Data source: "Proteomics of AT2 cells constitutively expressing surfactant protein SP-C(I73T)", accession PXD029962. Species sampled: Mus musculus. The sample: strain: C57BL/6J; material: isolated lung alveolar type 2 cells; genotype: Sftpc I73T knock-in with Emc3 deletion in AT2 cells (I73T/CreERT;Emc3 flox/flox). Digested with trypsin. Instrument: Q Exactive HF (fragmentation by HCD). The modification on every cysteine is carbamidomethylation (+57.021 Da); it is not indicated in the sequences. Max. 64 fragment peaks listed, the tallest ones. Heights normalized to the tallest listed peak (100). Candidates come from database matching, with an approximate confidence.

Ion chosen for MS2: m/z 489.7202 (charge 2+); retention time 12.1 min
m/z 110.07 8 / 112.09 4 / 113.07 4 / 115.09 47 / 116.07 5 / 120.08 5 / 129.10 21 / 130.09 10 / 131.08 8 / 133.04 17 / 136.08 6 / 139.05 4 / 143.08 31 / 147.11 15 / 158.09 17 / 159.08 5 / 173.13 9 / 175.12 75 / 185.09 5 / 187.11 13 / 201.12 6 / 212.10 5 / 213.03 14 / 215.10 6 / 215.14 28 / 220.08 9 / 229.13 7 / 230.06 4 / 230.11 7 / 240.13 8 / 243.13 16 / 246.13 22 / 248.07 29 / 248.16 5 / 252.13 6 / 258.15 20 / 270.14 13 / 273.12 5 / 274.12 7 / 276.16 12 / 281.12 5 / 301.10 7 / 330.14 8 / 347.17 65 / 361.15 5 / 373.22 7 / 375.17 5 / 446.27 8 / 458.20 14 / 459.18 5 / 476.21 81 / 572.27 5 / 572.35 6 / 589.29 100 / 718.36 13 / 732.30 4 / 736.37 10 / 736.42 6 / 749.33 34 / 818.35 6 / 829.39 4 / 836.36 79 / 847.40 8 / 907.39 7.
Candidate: AASCLEGDR
Probability: 0.99
Calculated mass: 977.4236 Da
Bond coverage: 7 of 8
Precursor neutral mass: 977.426 Da
Annotation:
m/z 110.07 8 ? / 112.09 4 Imm-R-NH3 / 113.07 4 ? / 115.09 47 a2 / 116.07 5 ? / 120.08 5 ? / 129.10 21 ? / 130.09 10 ? / 131.08 8 internal-AS-CO / 133.04 17 Imm-C(cam) / 136.08 6 ? / 139.05 4 ? / 143.08 31 b2 / 147.11 15 ? / 158.09 17 y1-NH3 / 159.08 5 internal-AS / 173.13 9 ? / 175.12 75 y1 / 185.09 5 ? / 187.11 13 ? / 201.12 6 ? / 212.10 5 b3-H2O / 213.03 14 ? / 215.10 6 ? / 215.14 28 internal-LE-CO / 220.08 9 internal-SC-CO / 229.13 7 ? / 230.06 4 internal-SC-H2O / 230.11 7 b3 / 240.13 8 ? / 243.13 16 internal-LE / 246.13 22 internal-CL-CO / 248.07 29 internal-SC / 248.16 5 ? / 252.13 6 ? / 258.15 20 ? / 270.14 13 ? / 273.12 5 y2-NH3 / 274.12 7 internal-CL / 276.16 12 ? / 281.12 5 ? / 301.10 7 ? / 330.14 8 y3-NH3 / 347.17 65 y3 / 361.15 5 internal-SCL / 373.22 7 ? / 375.17 5 y6^2 / 446.27 8 ? / 458.20 14 y4-H2O / 459.18 5 y4-NH3 / 476.21 81 y4 / 572.27 5 y5-NH3 / 572.35 6 ? / 589.29 100 y5 / 718.36 13 ? / 732.30 4 y6-NH3 / 736.37 10 ? / 736.42 6 ? / 749.33 34 y6 / 818.35 6 y7-H2O / 829.39 4 ? / 836.36 79 y7 / 847.40 8 ? / 907.39 7 y8.